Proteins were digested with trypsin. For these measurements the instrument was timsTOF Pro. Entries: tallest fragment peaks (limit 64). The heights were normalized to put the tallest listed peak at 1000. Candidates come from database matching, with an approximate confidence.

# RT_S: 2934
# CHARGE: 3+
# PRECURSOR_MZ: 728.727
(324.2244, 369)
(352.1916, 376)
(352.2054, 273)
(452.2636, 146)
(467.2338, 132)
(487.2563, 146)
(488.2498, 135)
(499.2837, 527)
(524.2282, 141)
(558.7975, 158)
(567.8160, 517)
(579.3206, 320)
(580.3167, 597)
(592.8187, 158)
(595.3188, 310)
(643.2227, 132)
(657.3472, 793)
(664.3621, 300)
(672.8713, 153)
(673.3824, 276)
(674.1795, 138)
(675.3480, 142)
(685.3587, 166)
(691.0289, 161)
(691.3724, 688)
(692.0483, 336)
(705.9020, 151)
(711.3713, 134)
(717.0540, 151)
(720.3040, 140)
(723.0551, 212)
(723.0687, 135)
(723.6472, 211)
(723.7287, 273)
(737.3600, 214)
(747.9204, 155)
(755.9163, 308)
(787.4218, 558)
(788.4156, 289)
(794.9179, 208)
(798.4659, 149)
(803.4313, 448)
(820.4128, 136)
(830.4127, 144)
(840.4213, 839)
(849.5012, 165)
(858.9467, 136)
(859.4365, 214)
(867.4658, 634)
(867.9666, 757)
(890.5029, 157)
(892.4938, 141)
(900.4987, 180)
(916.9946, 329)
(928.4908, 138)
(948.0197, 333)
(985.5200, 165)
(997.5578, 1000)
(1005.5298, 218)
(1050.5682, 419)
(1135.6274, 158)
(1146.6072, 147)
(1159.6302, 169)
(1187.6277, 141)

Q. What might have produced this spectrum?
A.
- ITHVQFNPIHPIIIVGDDR, probability 0.99

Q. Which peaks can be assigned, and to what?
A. 324.2244 is int PII | 352.1916 is b3 | 499.2837 is y9++ | 558.7975 is y10-H2O++ | 567.8160 is y10++ | 579.3206 is b5 | 657.3472 is y17+++ | 664.3621 is y12-NH3++ | 672.8713 is y12++ | 691.0289 is y18+++ | 723.0551 is precursor-NH3+++ | 755.9163 is b13++ | 787.4218 is y7 | 794.9179 is y14-NH3++ | 803.4313 is y14++ | 840.4213 is b7 | 858.9467 is y15-NH3++ | 867.4658 is y15++ | 867.9666 is y15++ isotope | 890.5029 is b16++ | 900.4987 is y8 | 916.9946 is y16++ | 948.0197 is b17++ | 985.5200 is y17++ | 997.5578 is y9 | 1005.5298 is b18++ | 1050.5682 is b9 | 1159.6302 is a10 | 1187.6277 is b10